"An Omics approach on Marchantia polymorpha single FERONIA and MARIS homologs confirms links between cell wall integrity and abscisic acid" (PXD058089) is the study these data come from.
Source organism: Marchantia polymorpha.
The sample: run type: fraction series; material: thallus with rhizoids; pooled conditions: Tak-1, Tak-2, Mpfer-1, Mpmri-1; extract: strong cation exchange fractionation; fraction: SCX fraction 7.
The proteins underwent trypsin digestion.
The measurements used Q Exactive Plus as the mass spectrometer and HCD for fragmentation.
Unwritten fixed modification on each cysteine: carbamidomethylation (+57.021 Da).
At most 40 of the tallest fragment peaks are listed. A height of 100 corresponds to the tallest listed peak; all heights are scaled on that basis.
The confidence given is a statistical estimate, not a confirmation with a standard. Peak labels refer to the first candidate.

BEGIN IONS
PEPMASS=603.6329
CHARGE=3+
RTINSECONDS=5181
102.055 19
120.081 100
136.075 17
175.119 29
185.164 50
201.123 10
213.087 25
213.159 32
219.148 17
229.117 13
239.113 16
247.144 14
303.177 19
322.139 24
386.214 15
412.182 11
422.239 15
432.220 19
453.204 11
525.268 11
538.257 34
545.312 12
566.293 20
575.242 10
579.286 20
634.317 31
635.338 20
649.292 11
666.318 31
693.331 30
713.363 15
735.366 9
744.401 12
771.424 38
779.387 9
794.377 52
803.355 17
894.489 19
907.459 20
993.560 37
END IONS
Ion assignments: {"175.12": "y_1", "303.18": "y_2", "432.22": "y_3", "579.29": "y_4", "693.33": "y_5", "794.38": "y_6", "907.46": "y_7", "229.12": "b_2", "525.27": "b_6", "803.36": "b_8", "201.12": "a_2", "102.06": "imm. E", "120.08": "imm. F", "136.08": "imm. Y"}
Top candidate: IDGPAAYDVLTNFEQR
P(correct): 99%
Elemental formula: C80H121N21O27; Calculated monoisotopic mass: 1807.8741 Da; Error: +1.5 ppm; Intensity explained: 41%; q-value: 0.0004; Protein match: Phospholipase D (AXG93_492s1150, A0A176W3I9); Residues: 489-504; Species: Marchantia polymorpha; Residues whose order the peaks leave open: I1-D2, G3-A6, Y7-D8